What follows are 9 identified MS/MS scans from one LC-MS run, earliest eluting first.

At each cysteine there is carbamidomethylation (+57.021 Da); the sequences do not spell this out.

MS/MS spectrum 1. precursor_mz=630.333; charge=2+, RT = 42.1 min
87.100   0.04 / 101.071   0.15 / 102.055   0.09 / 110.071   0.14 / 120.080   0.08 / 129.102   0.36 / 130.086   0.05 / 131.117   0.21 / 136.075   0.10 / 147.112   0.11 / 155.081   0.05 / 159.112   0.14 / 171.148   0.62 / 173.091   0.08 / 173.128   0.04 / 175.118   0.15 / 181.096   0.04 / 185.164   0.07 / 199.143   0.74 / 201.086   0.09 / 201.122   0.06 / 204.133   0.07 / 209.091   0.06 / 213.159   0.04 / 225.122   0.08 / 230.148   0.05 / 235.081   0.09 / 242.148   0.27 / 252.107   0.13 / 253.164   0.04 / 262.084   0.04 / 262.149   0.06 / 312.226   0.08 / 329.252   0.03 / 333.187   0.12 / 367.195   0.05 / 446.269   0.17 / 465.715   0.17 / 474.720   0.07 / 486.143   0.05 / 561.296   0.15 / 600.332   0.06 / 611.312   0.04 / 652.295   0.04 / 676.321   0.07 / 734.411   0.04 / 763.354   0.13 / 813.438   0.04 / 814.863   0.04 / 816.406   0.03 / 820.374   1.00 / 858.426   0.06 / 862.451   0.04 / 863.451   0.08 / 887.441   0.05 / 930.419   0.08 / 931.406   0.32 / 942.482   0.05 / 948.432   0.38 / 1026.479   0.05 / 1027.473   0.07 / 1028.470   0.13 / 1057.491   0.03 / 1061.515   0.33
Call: VVIQGSDDIASR (0.99)
Monoisotopic mass: 1258.6517 Da | Bond coverage: 10 of 11 | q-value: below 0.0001
What each peak is:
  175.118 y1
  262.149 y2
  333.187 y3
  446.269 y4
  561.296 y5
  676.321 y6
  763.354 y7
  820.374 y8
  948.432 y9
  474.720 y9++
  1061.515 y10
  199.143 b2
  312.226 b3
  930.419 y9-H2O
  931.406 y9-NH3
  465.715 y9-H2O++
  171.148 a2
  185.164 int. VI-CO
  213.159 int. VI
  242.148 int. IQ
  101.071 Imm-Q

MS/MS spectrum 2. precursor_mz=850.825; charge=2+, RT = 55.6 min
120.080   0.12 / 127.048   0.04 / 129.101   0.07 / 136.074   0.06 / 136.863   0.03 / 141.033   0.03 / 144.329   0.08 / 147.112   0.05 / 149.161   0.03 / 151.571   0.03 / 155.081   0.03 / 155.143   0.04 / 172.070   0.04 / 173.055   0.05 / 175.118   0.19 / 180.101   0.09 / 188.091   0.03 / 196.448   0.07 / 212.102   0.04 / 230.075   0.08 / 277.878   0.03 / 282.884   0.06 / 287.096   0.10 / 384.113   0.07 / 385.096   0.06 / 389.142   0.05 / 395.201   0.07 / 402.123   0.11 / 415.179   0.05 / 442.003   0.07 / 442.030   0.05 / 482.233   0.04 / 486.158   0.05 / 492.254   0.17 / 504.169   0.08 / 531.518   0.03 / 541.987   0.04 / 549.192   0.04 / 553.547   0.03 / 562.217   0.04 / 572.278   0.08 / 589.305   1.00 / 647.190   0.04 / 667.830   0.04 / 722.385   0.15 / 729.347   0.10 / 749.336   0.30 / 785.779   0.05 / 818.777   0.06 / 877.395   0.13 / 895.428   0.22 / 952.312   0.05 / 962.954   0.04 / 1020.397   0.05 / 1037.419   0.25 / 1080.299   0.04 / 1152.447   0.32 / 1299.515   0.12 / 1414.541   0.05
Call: DGNDFDCQCPPGYR (0.99)
Monoisotopic mass: 1699.6355 Da | Bond coverage: 11 of 13 | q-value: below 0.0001
What each peak is:
  175.118 y1
  395.201 y3
  492.254 y4
  589.305 y5
  749.336 y6
  877.395 y7
  1037.419 y8
  1152.447 y9
  1299.515 y10
  1414.541 y11
  173.055 b2
  287.096 b3
  402.123 b4
  549.192 b5
  952.312 b8
  572.278 y5-NH3
  1020.397 y8-NH3
  384.113 b4-H2O
  385.096 b4-NH3
  647.190 b6-NH3
  155.081 int. PG
  172.070 int. GN
  230.075 int. ND
  120.080 Imm-F
  136.074 Imm-Y

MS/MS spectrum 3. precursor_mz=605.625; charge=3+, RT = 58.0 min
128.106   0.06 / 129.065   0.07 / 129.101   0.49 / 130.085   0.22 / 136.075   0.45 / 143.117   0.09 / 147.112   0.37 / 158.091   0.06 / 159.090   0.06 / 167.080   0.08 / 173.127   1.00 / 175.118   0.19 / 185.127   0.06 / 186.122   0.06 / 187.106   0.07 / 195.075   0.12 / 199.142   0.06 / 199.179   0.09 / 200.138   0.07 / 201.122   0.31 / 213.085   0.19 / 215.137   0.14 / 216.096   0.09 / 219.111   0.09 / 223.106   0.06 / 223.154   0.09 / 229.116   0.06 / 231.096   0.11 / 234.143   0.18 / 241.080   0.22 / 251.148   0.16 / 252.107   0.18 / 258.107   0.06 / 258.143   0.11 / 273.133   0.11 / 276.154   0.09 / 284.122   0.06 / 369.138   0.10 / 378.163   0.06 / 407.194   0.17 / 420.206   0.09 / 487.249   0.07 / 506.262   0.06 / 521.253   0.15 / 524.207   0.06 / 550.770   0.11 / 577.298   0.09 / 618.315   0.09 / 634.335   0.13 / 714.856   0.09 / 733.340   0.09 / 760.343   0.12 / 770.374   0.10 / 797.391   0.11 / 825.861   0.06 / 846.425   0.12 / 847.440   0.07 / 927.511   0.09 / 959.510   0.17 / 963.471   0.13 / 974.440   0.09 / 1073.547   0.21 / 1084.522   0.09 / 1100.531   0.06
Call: EEQSQIHSEAVAVMEK (0.99)
Monoisotopic mass: 1813.8516 Da | Bond coverage: 8 of 15 | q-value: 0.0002
What each peak is:
  147.112 y1
  276.154 y2
  407.194 y3
  506.262 y4
  577.298 y5
  963.471 y9
  1100.531 y10
  550.770 y10++
  714.856 y13++
  129.101 y1-H2O
  130.085 y1-NH3
  258.143 y2-H2O
  770.374 y14-NH3++
  241.080 b2-H2O
  369.138 b3-H2O
  825.861 b15-H2O++
  231.096 a2

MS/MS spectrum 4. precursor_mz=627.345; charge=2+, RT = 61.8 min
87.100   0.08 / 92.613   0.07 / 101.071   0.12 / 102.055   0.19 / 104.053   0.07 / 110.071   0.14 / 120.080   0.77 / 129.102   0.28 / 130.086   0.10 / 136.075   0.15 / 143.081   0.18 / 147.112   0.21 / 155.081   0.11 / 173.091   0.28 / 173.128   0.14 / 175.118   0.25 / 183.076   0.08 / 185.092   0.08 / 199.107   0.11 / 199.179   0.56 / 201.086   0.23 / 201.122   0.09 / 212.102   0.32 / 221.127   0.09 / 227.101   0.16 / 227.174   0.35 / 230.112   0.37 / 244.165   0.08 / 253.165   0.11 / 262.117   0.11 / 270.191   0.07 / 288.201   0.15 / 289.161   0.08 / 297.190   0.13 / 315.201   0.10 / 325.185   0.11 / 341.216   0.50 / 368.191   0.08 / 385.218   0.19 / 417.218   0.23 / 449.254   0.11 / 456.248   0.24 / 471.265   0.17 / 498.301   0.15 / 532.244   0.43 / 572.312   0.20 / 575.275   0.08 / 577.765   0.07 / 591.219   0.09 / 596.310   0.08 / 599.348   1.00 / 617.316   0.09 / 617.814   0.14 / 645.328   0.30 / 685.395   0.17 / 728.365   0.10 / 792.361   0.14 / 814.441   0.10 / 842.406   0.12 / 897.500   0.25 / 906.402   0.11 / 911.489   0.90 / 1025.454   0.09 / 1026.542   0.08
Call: AASLPELTPAQR (0.99)
Monoisotopic mass: 1252.6776 Da | Bond coverage: 8 of 11 | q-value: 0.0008
What each peak is:
  175.118 y1
  471.265 y4
  572.312 y5
  685.395 y6
  814.441 y7
  911.489 y8
  456.248 y8++
  143.081 b2
  230.112 b3
  212.102 b3-H2O
  325.185 b4-H2O
  101.071 Imm-Q
  102.055 Imm-E

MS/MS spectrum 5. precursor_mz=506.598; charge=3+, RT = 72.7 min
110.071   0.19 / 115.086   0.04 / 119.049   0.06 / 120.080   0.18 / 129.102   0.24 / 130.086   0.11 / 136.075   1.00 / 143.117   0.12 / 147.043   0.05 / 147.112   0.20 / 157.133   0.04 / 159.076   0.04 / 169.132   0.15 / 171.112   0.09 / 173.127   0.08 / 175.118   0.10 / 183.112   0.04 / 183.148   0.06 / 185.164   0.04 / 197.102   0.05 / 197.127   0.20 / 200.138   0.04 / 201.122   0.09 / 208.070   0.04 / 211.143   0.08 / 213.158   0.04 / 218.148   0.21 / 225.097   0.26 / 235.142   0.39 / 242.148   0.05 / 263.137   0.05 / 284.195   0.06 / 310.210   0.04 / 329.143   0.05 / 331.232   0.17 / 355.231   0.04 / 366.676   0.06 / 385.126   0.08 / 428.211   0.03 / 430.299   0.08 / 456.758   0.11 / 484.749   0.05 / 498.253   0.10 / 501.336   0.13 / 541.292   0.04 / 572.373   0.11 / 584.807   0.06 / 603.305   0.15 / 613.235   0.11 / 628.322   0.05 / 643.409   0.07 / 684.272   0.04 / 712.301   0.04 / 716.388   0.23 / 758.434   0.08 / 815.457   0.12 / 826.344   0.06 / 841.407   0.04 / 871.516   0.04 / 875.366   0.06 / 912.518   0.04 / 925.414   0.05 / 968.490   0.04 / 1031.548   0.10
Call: YVSHCLDAAAVLAK (0.99)
Monoisotopic mass: 1516.7708 Da | Bond coverage: 12 of 13 | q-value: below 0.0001
What each peak is:
  147.112 y1
  218.148 y2
  331.232 y3
  430.299 y4
  501.336 y5
  572.373 y6
  643.409 y7
  758.434 y8
  871.516 y9
  1031.548 y10
  584.807 y11++
  628.322 y12++
  263.137 b2
  875.366 b7
  129.102 y1-H2O
  130.086 y1-NH3
  200.138 y2-H2O
  201.122 y2-NH3
  235.142 a2
  143.117 int. AV-CO
  171.112 int. AV
  185.164 int. VL-CO
  197.102 int. SH-CO
  213.158 int. VL
  225.097 int. SH
  242.148 int. AAV
  284.195 int. AVL
  329.143 int. DAAA
  355.231 int. AAVL
  385.126 int. SHC
  110.071 Imm-H
  136.075 Imm-Y

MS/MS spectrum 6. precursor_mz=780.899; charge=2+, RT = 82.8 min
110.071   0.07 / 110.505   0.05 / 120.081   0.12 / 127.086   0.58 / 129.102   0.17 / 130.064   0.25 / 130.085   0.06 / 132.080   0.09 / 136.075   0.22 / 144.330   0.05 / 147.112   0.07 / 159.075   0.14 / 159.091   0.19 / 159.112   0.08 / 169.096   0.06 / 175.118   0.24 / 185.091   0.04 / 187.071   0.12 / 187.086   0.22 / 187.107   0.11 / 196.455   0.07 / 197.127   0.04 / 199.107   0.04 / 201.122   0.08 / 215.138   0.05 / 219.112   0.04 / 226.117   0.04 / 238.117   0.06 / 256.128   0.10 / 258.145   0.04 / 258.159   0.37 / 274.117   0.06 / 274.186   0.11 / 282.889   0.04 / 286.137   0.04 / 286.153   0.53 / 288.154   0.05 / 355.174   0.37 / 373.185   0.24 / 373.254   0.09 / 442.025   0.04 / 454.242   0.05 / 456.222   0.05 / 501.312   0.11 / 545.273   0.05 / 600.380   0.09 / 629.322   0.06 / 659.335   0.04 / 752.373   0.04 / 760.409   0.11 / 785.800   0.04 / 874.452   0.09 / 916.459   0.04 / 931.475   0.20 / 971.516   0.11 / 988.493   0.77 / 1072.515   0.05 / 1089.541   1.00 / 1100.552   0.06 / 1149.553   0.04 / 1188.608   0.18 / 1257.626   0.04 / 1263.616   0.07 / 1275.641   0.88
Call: VWSVTGGNCVQVVR (0.99)
Monoisotopic mass: 1559.7878 Da | Bond coverage: 12 of 13 | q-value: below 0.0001
What each peak is:
  175.118 y1
  274.186 y2
  373.254 y3
  501.312 y4
  600.380 y5
  760.409 y6
  874.452 y7
  931.475 y8
  988.493 y9
  1089.541 y10
  545.273 y10++
  1188.608 y11
  1275.641 y12
  286.153 b2
  373.185 b3
  1072.515 y10-NH3
  1257.626 y12-H2O
  629.322 y12-H2O++
  355.174 b3-H2O
  454.242 b4-H2O
  258.159 a2
  159.075 int. TG
  159.112 int. SV-CO
  169.096 int. SV-H2O
  187.107 int. SV
  201.122 int. VT
  258.145 int. VTG
  274.117 int. WS
  288.154 int. SVT
  159.091 Imm-W

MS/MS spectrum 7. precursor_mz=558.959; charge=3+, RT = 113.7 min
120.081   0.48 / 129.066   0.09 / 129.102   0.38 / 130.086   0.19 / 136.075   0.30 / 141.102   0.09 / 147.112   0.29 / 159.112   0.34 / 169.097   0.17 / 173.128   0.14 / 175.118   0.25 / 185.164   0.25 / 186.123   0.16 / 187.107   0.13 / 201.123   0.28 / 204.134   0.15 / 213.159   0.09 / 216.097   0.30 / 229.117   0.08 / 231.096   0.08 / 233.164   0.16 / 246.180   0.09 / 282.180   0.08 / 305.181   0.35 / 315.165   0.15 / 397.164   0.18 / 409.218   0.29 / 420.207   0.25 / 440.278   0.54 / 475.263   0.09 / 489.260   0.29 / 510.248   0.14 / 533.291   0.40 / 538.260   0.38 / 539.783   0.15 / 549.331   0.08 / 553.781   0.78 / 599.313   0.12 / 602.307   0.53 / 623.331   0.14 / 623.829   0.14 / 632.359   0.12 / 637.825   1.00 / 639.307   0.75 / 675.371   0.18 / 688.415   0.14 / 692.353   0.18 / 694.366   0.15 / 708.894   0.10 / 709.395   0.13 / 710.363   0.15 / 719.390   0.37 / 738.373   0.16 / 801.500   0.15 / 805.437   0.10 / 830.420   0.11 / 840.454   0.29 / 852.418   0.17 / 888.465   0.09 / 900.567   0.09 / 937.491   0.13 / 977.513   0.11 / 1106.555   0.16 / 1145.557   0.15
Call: VCHLLSINVTEFSR (0.99)
Monoisotopic mass: 1673.8559 Da | Bond coverage: 10 of 13 | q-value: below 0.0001
What each peak is:
  175.118 y1
  409.218 y3
  538.260 y4
  639.307 y5
  738.373 y6
  852.418 y7
  397.164 b3
  510.248 b4
  623.331 b5
  710.363 b6
  937.491 b8
  692.353 b6-H2O
  805.437 b7-H2O
  315.165 int. SIN
  120.081 Imm-F

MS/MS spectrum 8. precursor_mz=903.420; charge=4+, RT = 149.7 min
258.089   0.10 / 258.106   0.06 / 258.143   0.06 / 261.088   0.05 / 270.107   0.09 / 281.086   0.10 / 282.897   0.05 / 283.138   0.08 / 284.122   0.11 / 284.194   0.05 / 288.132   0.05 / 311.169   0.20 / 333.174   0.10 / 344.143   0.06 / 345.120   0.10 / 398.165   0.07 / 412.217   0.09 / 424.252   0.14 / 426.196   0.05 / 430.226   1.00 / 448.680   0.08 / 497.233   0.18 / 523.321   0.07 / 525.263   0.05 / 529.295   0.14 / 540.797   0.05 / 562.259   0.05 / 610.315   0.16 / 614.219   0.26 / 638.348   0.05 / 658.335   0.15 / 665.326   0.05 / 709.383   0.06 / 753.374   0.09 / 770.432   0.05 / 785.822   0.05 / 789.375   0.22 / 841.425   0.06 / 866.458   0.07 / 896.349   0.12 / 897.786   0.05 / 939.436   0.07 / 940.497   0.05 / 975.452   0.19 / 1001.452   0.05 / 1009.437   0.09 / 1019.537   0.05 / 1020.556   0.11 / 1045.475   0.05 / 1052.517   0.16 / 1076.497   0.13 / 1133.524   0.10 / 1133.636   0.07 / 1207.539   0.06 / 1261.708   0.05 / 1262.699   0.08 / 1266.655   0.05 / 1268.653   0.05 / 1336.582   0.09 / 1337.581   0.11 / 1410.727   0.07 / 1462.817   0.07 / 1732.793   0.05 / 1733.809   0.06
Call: ADPNVIVDDLLTPCSPGDPNAIEMTWMEVPGEK (0.99)
Monoisotopic mass: 3609.6677 Da | Bond coverage: 17 of 32 | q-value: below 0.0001
What each peak is:
  333.174 y3
  430.226 y4
  529.295 y5
  658.335 y6
  789.375 y7
  975.452 y8
  1076.497 y9
  1207.539 y10
  1336.582 y11
  284.122 b3
  398.165 b4
  497.233 b5
  610.315 b6
  709.383 b7
  939.436 b9
  1052.517 b10
  1266.655 b12
  258.143 y2-H2O
  412.217 y4-H2O
  258.089 int. PC
  261.088 int. EM
  270.107 int. PGD
  283.138 int. PNA
  288.132 int. TW
  311.169 int. PNV
  344.143 int. DDL
  345.120 int. PCS
  424.252 int. PNVI
  426.196 int. DPNV
  523.321 int. PNVIV
  525.263 int. PNAIE
  614.219 int. PCSPGD
  638.348 int. PNVIVD
  1337.581 y11 M+1

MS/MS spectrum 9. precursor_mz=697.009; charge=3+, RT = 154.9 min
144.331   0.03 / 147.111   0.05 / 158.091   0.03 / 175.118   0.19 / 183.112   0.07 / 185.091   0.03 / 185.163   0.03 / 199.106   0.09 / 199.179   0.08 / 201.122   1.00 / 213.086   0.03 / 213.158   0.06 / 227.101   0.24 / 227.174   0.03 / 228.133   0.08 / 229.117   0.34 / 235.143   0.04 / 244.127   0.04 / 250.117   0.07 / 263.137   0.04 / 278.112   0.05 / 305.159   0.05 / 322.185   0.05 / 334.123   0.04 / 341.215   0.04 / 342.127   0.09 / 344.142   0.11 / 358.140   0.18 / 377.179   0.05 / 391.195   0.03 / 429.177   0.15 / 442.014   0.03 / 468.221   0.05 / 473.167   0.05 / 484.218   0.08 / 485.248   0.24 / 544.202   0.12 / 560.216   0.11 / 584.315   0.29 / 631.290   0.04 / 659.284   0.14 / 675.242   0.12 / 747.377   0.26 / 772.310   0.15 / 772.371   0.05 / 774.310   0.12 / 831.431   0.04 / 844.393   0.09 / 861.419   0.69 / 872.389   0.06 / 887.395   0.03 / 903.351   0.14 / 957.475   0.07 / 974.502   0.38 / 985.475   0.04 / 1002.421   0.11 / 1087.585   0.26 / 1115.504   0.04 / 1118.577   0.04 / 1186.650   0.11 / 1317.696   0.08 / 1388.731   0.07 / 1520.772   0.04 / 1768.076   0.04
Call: DLDPEMAMVLINYVYFR (0.99)
Monoisotopic mass: 2088.0060 Da | Bond coverage: 13 of 16 | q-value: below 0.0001
What each peak is:
  175.118 y1
  322.185 y2
  485.248 y3
  584.315 y4
  747.377 y5
  861.419 y6
  974.502 y7
  1087.585 y8
  1186.650 y9
  1317.696 y10
  1388.731 y11
  229.117 b2
  344.142 b3
  772.310 b7
  903.351 b8
  1002.421 b9
  1115.504 b10
  158.091 y1-NH3
  305.159 y2-NH3
  468.221 y3-NH3
  844.393 y6-NH3
  957.475 y7-NH3
  201.122 a2
  185.091 int. DP-CO
  185.163 int. VL-CO
  199.106 int. PE-CO
  199.179 int. LI-CO
  213.086 int. DP
  213.158 int. VL
  227.101 int. PE
  227.174 int. LI
  228.133 int. IN
  235.143 int. YV-CO
  250.117 int. NY-CO
  263.137 int. YV
  278.112 int. NY
  334.123 int. MAM
  341.215 int. LIN
  342.127 int. DPE
  358.140 int. PEM
  377.179 int. NYV
  391.195 int. INY
  429.177 int. PEMA
  473.167 int. DPEM
  560.216 int. PEMAM
  659.284 int. PEMAMV

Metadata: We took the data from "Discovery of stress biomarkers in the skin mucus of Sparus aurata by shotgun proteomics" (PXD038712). Species sampled: Sparus aurata. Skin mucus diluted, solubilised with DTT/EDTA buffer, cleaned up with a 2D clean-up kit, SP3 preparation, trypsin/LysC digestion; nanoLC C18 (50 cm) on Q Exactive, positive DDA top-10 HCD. Peptides were generated by digestion with trypsin. Source instrument: Q Exactive.